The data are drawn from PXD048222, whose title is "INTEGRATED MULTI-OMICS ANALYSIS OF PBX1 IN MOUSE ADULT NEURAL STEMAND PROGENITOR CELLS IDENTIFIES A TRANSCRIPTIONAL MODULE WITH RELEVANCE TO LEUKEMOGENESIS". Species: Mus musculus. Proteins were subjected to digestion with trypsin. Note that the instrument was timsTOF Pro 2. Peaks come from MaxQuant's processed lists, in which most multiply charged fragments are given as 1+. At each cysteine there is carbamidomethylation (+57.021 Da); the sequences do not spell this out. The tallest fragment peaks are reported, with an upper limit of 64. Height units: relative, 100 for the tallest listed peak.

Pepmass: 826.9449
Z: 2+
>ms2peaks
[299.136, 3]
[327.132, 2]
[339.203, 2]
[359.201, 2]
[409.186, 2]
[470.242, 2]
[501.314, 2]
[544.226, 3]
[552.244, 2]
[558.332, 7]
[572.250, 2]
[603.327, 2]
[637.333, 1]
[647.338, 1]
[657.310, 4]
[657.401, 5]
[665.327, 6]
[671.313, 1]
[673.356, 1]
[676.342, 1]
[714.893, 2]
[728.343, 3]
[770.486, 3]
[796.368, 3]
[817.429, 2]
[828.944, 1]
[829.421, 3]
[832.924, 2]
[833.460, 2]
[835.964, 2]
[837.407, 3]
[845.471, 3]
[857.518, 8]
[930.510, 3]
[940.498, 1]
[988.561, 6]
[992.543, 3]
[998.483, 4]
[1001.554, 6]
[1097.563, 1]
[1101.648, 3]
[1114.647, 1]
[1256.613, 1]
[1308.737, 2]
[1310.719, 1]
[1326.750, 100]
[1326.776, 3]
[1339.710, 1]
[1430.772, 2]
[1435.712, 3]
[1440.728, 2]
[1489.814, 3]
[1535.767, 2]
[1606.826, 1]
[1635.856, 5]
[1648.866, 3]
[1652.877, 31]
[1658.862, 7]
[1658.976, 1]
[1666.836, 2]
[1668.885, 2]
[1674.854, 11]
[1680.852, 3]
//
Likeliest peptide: YYPQLMSLVGNVLR [very strong, 99%]
Mods: none
Chemical formula: C76H121N19O20S
Theoretical neutral mass: 1651.8756 Da
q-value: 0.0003
Source protein: Glucose-fructose oxidoreductase domain-containing protein 2 (Gfod2, Q9CYH5)
Taxon: Mus musculus
Measured neutral mass: 1651.875 Da
Order not fixed by the main ion series: P3-Q4, N11-R14
Identified fragments:
1326.750,y12
1652.877,p
857.518,y8
558.332,y5
988.561,y9
665.327,b5
657.401,y6
299.136,a2
796.368,b6
1489.814,y13
770.486,y7
1101.648,y10
327.132,b2
552.244,b4
339.203,int PQL
470.242,int PQLM
501.314,y4
1308.737,y12-H2O
637.333,a5